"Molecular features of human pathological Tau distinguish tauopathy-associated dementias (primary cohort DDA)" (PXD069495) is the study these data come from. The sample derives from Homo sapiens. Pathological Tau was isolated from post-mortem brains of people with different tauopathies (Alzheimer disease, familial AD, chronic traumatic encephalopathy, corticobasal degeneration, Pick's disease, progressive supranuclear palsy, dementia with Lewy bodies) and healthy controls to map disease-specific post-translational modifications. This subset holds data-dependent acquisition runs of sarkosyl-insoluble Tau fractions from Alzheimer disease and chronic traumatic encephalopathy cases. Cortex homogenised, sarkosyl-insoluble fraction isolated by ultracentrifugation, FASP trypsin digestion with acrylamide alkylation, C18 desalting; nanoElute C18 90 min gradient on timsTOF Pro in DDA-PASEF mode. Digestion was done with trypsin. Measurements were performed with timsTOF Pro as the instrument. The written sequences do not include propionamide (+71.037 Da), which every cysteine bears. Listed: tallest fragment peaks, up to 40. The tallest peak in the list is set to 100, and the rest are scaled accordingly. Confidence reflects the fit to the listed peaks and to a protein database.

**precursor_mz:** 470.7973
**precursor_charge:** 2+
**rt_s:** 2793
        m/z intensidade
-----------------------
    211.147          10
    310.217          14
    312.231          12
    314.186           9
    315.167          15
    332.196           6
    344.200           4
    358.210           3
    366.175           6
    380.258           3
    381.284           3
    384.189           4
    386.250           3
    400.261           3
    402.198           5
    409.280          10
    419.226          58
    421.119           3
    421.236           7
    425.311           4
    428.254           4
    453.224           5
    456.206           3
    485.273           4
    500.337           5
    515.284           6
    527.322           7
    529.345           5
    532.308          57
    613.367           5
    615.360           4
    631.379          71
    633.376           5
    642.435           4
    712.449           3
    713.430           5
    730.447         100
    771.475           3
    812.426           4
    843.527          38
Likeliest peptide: PLVVISQGK
Est. probability: 0.99
Could also be: none found
Chemical formula: C43H77N11O12 | Theoretical neutral mass: 939.5753 Da | Bond coverage: 6 of 8 | Neutral mass: 939.580 Da | Peptide ends: one end was not made by the enzyme
Matched peaks: {"332.20": "y3", "419.23": "y4", "532.31": "y5", "631.38": "y6", "730.45": "y7", "843.53": "y8", "211.15": "b2", "310.22": "b3", "409.28": "b4", "315.17": "y3-NH3", "402.20": "y4-NH3", "515.28": "y5-NH3", "613.37": "y6-H2O", "712.45": "y7-H2O", "713.43": "y7-NH3", "381.28": "a4", "312.23": "LVV internal", "425.31": "LVVI internal", "428.25": "VISQ internal"}